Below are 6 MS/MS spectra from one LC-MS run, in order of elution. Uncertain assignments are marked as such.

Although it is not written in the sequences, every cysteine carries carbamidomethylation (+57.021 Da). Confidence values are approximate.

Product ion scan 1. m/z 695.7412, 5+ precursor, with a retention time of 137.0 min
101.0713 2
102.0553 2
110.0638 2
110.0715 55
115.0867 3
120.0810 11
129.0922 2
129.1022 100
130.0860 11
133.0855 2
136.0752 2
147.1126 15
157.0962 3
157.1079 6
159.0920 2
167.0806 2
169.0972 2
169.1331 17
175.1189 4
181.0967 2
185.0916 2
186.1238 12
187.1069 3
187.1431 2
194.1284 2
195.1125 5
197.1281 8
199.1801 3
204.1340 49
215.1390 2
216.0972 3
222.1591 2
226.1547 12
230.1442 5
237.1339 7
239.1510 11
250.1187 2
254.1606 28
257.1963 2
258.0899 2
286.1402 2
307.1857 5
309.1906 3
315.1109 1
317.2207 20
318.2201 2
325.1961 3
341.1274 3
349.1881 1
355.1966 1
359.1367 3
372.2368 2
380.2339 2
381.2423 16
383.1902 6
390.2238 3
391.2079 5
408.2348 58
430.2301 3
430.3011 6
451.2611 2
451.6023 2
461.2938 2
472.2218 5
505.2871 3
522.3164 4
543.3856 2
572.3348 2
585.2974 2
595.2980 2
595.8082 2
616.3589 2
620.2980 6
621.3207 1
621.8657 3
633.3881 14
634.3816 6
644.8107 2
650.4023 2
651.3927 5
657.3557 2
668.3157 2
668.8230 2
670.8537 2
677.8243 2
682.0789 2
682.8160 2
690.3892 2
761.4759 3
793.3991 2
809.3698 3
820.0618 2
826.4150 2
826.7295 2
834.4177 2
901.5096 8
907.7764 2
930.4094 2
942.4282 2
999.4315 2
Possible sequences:
1) RPAT(ph)PKKPVGEVHSQFSTGHANS(ph)PCTIIIGK (80%)
2) RPAT(ph)PKKPVGEVHSQFS(ph)TGHANSPCTIIIGK (10%)
The site of the modification is ambiguous.
Protein: Proliferation marker protein Ki-67 (MKI67, P46013)
Residues: 691-721
Taxon: Homo sapiens
Precursor neutral mass: 3473.670 Da
Assignments for the first candidate: 147.1126 y(1), 204.1340 y(2), 317.2207 y(3), 430.3011 y(4), 543.3856 y(5), 901.5096 y(8), 451.2611 y(8)²⁺, 254.1606 b(2), 325.1961 b(3), 430.2301 b(7)²⁺, 621.3207 b(11)²⁺, 670.8537 b(12)²⁺, 129.1022 y(1)-H2O, 130.0860 y(1)-NH3, 186.1238 y(2)-H2O, 187.1069 y(2)-NH3, 809.3698 y(15)-H2O²⁺, 237.1339 b(2)-NH3, 307.1857 b(3)-H2O, 408.2348 b(4)-H3PO4, 505.2871 b(5)-H3PO4, 761.4759 b(7)-H3PO4, 381.2423 b(7)-H3PO4²⁺, 572.3348 b(11)-H3PO4²⁺, 621.8657 b(12)-H3PO4²⁺, 157.0962 VG internal, 169.0972 PA internal, 169.1331 PV-CO internal, 187.1431 TI-CO internal, 197.1281 PV internal, 215.1390 TI internal, 216.0972 SQ internal, 226.1547 PK internal, 257.1963 KK internal, 258.0899 PC internal, 286.1402 VGE internal, 341.1274 PCT-H2O internal, 359.1367 PCT internal, 383.1902 PVGE internal, 472.2218 PCTI internal, 101.0713 imm(Q), 102.0553 imm(E), 110.0715 imm(H), 120.0810 imm(F)

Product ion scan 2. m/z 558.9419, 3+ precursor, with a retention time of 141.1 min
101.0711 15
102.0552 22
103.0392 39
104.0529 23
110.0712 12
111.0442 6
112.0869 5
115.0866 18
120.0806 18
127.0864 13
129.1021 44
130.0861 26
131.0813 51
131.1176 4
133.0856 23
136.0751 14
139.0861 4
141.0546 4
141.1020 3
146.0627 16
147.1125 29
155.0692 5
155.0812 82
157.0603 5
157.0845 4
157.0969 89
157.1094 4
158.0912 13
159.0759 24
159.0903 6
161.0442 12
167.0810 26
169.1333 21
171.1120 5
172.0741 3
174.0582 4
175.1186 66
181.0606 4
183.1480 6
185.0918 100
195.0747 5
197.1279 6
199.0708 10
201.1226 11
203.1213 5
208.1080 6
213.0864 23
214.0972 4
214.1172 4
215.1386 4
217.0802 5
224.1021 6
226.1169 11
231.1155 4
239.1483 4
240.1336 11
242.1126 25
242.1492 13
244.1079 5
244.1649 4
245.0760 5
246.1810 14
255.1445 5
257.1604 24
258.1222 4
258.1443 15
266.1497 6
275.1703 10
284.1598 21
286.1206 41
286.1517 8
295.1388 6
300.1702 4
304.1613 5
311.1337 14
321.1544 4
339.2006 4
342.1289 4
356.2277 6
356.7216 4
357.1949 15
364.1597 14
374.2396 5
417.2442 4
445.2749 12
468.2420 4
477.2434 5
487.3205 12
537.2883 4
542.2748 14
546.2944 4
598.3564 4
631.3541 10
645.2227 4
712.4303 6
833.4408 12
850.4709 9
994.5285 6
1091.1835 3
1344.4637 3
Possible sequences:
1) SPVPSPGSSS(ph)PQLQVK (35%)
2) SPVPSPGSS(ph)SPQLQVK (25%)
3) SPVPSPGS(ph)SSPQLQVK (25%)
4) SPVPS(ph)PGSSSPQLQVK (10%)
The site of the modification is ambiguous.
Protein: MICAL-like protein 1 (MICALL1, Q8N3F8)
Residues: 612-627
Taxon: Homo sapiens
Precursor neutral mass: 1673.804 Da
Assignments for the first candidate: 147.1125 y(1), 246.1810 y(2), 374.2396 y(3), 487.3205 y(4), 244.1649 y(4)²⁺, 712.4303 y(6), 356.7216 y(6)²⁺, 185.0918 b(2), 284.1598 b(3), 468.2420 b(5), 129.1021 y(1)-H2O, 130.0861 y(1)-NH3, 356.2277 y(3)-H2O, 598.3564 y(5)-NH3, 167.0810 b(2)-H2O, 266.1497 b(3)-H2O, 157.0969 a(2), 224.1021 SPG-H2O internal, 242.1126 SPG internal, 339.2006 PQL internal, 101.0711 imm(Q)

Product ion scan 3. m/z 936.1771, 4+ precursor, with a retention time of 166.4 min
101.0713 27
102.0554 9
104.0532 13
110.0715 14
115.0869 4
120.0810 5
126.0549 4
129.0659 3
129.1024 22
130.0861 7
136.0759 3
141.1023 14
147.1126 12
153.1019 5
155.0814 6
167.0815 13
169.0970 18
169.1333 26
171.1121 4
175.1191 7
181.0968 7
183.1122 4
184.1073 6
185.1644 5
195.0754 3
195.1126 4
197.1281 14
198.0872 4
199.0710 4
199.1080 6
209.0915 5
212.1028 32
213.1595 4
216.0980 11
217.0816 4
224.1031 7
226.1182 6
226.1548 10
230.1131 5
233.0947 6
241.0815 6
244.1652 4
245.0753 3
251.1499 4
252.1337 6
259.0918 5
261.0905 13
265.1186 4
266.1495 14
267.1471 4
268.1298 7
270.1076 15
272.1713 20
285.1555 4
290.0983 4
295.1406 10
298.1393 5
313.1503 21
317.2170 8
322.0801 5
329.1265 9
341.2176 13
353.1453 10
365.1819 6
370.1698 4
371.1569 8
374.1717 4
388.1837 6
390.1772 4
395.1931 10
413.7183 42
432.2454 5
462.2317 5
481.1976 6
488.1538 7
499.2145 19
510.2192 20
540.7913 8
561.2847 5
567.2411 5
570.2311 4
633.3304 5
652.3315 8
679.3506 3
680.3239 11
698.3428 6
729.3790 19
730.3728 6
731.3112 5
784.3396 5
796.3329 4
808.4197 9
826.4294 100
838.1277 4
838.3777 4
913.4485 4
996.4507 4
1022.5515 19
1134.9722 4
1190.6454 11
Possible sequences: no confident match
Precursor neutral mass: 3740.679 Da

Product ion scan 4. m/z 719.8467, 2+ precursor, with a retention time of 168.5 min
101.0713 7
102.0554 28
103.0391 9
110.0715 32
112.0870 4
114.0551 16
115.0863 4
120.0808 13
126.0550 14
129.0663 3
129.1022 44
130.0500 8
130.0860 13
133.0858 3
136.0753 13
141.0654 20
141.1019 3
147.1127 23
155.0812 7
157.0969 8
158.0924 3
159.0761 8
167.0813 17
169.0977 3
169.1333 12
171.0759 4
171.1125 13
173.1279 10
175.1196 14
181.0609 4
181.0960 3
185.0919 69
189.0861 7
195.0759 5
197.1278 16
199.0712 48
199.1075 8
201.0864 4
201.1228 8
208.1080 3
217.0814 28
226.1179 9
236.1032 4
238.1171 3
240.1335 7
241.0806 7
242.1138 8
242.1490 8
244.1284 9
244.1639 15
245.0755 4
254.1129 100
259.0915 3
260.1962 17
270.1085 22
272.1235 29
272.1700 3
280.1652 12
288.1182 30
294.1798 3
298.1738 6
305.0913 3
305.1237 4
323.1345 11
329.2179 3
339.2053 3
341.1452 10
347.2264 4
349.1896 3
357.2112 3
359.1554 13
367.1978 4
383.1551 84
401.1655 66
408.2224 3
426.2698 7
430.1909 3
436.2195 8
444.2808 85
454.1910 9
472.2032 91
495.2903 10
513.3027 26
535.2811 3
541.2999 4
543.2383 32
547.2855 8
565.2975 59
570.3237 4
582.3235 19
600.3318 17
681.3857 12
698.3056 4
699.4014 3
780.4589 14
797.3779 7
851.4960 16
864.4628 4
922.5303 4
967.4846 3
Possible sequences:
1) (ac)-AASEAAVVSS(ph)PSLK (85%)
2) (ac)-AASEAAVVS(ph)SPSLK (15%)
The site of the modification is ambiguous.
Precursor error: +2.5 ppm
Intensity explained: 69%
Bonds covered: 12 of 13
Protein: Pseudouridylate synthase TRUB1 (TRUB1, Q8WWH5)
Residues: 2-15
Taxon: Homo sapiens
Precursor neutral mass: 1437.679 Da
Assignments for the first candidate: 147.1127 y(1), 260.1962 y(2), 347.2264 y(3), 444.2808 y(4), 698.3056 y(6), 797.3779 y(7), 967.4846 y(9), 114.0551 b(1), 185.0919 b(2), 272.1235 b(3), 401.1655 b(4), 472.2032 b(5), 543.2383 b(6), 129.1022 y(1)-H2O, 130.0860 y(1)-NH3, 329.2179 y(3)-H2O, 426.2698 y(4)-H2O, 513.3027 y(5)-H3PO4, 600.3318 y(6)-H3PO4, 699.4014 y(7)-H3PO4, 167.0813 b(2)-H2O, 254.1129 b(3)-H2O, 383.1551 b(4)-H2O, 454.1910 b(5)-H2O, 157.0969 a(2), 244.1284 a(3), 141.0654 AS-H2O internal, 159.0761 AS internal, 171.1125 AV internal, 173.1279 SL-CO internal, 189.0861 SE-CO internal, 199.0712 SE-H2O internal, 201.0864 EA internal, 201.1228 SL internal, 217.0814 SE internal, 242.1490 AAV internal, 270.1085 ASE-H2O internal, 280.1652 PSL-H2O internal, 288.1182 ASE internal, 298.1738 PSL internal, 357.2112 AVVS internal, 359.1554 ASEA internal, 102.0554 imm(E)

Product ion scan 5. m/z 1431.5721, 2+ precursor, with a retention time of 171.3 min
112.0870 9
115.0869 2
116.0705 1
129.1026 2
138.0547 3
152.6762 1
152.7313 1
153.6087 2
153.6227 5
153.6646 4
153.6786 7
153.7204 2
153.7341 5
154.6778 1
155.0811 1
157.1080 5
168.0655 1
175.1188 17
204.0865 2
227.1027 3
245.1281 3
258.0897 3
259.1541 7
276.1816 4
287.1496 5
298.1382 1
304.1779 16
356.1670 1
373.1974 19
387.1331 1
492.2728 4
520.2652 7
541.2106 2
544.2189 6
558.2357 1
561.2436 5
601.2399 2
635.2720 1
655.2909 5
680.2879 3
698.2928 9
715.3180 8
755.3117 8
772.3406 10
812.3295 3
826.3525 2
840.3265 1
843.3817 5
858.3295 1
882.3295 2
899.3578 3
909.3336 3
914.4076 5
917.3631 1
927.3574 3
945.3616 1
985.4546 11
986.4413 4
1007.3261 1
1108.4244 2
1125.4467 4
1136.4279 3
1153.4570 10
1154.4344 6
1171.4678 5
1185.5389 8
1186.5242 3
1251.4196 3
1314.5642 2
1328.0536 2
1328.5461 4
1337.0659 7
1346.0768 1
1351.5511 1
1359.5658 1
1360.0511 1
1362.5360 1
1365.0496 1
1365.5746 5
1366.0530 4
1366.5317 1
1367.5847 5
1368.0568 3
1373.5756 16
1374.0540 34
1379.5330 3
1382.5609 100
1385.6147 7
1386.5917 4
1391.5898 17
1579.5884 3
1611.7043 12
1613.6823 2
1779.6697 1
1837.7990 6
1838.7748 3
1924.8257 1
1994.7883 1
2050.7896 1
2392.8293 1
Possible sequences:
1) RFS(ph)FCCSPEPEAEAEAAAGPGPCER (98%)
Precursor error: +1.8 ppm
Intensity explained: 60%
Bonds covered: 14 of 24
Protein: Sequestosome-1 (SQSTM1, Q13501)
Residues: 22-46
Taxon: Homo sapiens
Precursor neutral mass: 2861.130 Da
Assignments: 175.1188 y(1), 561.2436 y(4), 715.3180 y(6), 772.3406 y(7), 843.3817 y(8), 914.4076 y(9), 985.4546 y(10), 1185.5389 y(12), 1314.5642 y(13), 1385.6147 y(14), 1611.7043 y(16), 1837.7990 y(18), 1924.8257 y(19), 304.1779 b(2), 1251.4196 b(9), 157.1080 y(1)-H2O, 544.2189 y(4)-NH3, 601.2399 y(5)-NH3, 698.2928 y(6)-NH3, 755.3117 y(7)-NH3, 826.3525 y(8)-NH3, 1367.5847 y(14)-H2O, 287.1496 b(2)-NH3, 373.1974 b(3)-H3PO4, 520.2652 b(4)-H3PO4, 680.2879 b(5)-H3PO4, 840.3265 b(6)-H3PO4, 927.3574 b(7)-H3PO4, 1007.3261 b(7)-H2O, 1153.4570 b(9)-H3PO4, 1379.5330 b(11)-H3PO4, 276.1816 a(2), 1382.5609 prec-H3PO4²⁺, 155.0811 GP internal, 227.1027 PE internal, 258.0897 PC internal, 298.1382 PEA internal, 387.1331 PCE internal, 541.2106 PGPCE internal, 112.0870 imm(R-NH3)

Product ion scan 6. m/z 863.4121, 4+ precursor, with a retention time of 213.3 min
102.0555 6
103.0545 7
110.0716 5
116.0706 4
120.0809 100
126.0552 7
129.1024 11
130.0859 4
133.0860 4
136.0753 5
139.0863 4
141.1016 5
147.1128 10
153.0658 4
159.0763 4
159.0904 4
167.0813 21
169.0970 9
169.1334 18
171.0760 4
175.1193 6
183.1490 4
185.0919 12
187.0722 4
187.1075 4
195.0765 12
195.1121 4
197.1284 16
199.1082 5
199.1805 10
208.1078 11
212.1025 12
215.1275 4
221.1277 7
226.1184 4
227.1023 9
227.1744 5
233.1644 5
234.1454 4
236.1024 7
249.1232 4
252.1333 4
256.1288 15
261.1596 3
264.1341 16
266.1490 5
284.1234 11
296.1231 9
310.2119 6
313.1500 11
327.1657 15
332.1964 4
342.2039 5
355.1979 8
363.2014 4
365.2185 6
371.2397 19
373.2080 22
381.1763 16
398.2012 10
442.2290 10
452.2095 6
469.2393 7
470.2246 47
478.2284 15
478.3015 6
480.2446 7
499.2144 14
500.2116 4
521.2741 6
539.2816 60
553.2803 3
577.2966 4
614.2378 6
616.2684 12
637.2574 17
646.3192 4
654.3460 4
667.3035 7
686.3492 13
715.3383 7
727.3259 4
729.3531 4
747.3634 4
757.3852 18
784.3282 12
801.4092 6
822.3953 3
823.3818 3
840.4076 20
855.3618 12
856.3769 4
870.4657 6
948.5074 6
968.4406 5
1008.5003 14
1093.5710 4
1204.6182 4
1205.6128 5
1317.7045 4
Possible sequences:
1) ILDPNTGEPAPVLSS(ph)PPPADVSTFLAFPS(ph)PEK (75%)
2) ILDPNTGEPAPVLS(ph)SPPPADVSTFLAFPS(ph)PEK (10%)
The site of the modification is ambiguous.
Protein: Ran GTPase-activating protein 1 (RANGAP1, P46060)
Residues: 414-445
Taxon: Homo sapiens
Precursor neutral mass: 3449.619 Da
Assignments for the first candidate: 147.1128 y(1), 373.2080 y(3), 187.1075 y(3)²⁺, 637.2574 y(5), 784.3282 y(6), 855.3618 y(7), 968.4406 y(8), 227.1744 b(2), 342.2039 b(3), 654.3460 b(6), 840.4076 b(8), 1008.5003 b(10), 1204.6182 b(12), 1317.7045 b(13), 129.1024 y(1)-H2O, 130.0859 y(1)-NH3, 355.1979 y(3)-H2O, 442.2290 y(4)-H3PO4, 539.2816 y(5)-H3PO4, 686.3492 y(6)-H3PO4, 757.3852 y(7)-H3PO4, 870.4657 y(8)-H3PO4, 1205.6128 y(11)-H3PO4, 822.3953 b(8)-H2O, 823.3818 b(8)-NH3, 199.1805 a(2), 266.1490 PAP internal, 284.1234 GEP internal, 310.2119 PVL internal, 313.1500 PNT internal, 332.1964 FLA internal, 363.2014 PPPA internal, 365.2185 PAPV internal, 381.1763 PPAD internal, 470.2246 PADVS internal, 478.2284 PPPAD internal, 478.3015 PAPVL internal, 480.2446 PPADV internal, 499.2144 PNTGE internal, 577.2966 PPPADV internal, 102.0555 imm(E), 120.0809 imm(F)

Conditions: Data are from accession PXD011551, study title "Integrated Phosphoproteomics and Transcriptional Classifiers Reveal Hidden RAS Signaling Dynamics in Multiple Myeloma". Species of origin: Homo sapiens. Sample details: health: multiple myeloma; strain: MM.1S; extract: phosphopeptide enrichment (Fe3+-IMAC). Protease used: trypsin. These are HCD spectra acquired on Q Exactive Plus.